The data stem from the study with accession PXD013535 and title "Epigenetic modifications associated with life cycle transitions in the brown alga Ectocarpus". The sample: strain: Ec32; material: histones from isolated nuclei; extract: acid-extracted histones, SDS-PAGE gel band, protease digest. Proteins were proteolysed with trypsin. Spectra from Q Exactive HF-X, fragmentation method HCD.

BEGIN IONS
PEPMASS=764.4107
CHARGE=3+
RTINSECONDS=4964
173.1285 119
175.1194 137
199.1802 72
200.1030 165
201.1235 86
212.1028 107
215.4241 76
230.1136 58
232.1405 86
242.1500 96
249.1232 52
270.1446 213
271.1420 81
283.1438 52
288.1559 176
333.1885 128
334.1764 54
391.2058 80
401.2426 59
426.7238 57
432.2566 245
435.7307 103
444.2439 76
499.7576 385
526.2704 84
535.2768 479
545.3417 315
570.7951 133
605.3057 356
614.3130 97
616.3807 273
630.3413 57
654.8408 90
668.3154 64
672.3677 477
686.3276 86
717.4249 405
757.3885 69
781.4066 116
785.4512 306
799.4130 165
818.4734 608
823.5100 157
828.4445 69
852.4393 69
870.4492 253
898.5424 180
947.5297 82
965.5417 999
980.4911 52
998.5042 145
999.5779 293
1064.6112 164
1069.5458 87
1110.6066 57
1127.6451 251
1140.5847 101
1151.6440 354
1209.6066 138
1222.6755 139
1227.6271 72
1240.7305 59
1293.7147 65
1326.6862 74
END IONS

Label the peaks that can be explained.
y1 at 175.1194 | y2 at 232.1405 | y3 at 333.1885 | y4 at 432.2566 | y5 at 545.3417 | y6 at 616.3807 | y7 at 717.4249 | y8 at 818.4734 | y9 at 965.5417 | y10 at 1064.6112 | y11 at 1151.6440 | y12 at 1222.6755 | y13 at 1293.7147 | b6 at 686.3276 | b7 at 799.4130 | b8 at 870.4492 | b8(2+) at 435.7307 | b9 at 998.5042 | b9(2+) at 499.7576 | b10 at 1069.5458 | b10(2+) at 535.2768 | b11 at 1140.5847 | b11(2+) at 570.7951 | b12(2+) at 614.3130 | b13 at 1326.6862 | y9-H2O at 947.5297 | b6-H2O at 668.3154 | b7-H2O at 781.4066 | b7-H2O(2+) at 391.2058 | b8-H2O at 852.4393 | b8-H2O(2+) at 426.7238 | b9-H2O at 980.4911 | b10-H2O(2+) at 526.2704 | b12-H2O at 1209.6066 | b12-H2O(2+) at 605.3057 | b13-H2O(2+) at 654.8408 | int. VT-CO at 173.1285 | int. AQ at 200.1030 | int. VT at 201.1235 | int. AAS-H2O at 212.1028 | int. AAS at 230.1136 | int. FT at 249.1232 | int. AQA at 271.1420 | int. SVF at 334.1764

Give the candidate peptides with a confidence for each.
EGM[+15.9949]RPVLAQAASVFTTAIVTGR 99%

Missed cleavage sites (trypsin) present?
No missed sites.

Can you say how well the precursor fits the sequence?
The error is 0.0 ppm, given a calculated m/z of 764.4107.

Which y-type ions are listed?
y1, y2, y3, y4, y5, y6, y7, y8, y9, y10, y11, y12 and y13.

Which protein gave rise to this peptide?
Trehalose 6-phosphate phosphatase (TPP, D8LC06), residues 74 to 95.